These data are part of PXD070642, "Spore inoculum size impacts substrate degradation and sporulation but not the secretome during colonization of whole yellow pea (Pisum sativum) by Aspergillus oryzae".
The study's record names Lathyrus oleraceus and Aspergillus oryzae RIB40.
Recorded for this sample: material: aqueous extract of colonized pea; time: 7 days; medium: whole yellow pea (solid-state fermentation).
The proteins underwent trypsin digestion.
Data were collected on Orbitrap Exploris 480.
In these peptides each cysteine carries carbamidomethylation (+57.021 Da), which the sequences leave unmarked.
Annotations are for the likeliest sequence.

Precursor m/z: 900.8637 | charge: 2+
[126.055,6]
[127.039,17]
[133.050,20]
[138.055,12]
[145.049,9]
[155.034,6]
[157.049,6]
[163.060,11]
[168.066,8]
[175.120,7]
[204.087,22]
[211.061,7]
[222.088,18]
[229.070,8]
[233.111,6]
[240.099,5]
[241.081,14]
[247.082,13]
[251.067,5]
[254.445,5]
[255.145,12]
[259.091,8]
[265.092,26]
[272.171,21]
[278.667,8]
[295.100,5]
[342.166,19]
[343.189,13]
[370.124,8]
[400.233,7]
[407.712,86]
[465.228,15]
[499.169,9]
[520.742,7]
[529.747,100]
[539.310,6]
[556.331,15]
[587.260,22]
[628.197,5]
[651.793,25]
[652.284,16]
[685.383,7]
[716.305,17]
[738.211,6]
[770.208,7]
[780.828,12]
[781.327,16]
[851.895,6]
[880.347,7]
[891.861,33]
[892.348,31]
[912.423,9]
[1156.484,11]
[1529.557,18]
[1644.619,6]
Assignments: 175.120 y1 +R, 272.171 y2 +P, 400.233 y3 +Q, 556.331 y4 +R, 685.383 y5 +E, 465.228 y7++ +DE, 529.747 y8++ +E, 587.260 y9++ +D, 651.793 y10++ +E, 716.305 y11++ +E, 780.828 y12++ +E, 241.081 b2 +[Gln->pyro-Glu]-QE, 370.124 b3 +E, 499.169 b4 +E, 1529.557 b12, 255.145 y2-NH3, 539.310 y4-NH3, 912.423 y7-NH3, 520.742 y8-H2O++, 1156.484 y9-NH3, 891.861 precursor-H2O++, 892.348 precursor-NH3++, 259.091 int. EE, 781.327 y12++ iso1
Candidates, best first:
#1 [Gln->pyro-Glu]-QEEEEDEDEERQPR: 0.99
Mods: cyclisation to pyroglutamate on the N-terminus
Explained intensity: 52%
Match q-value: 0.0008
Observed mass: 1799.713 Da
Order taken from the database: Q1-E2, D8-E9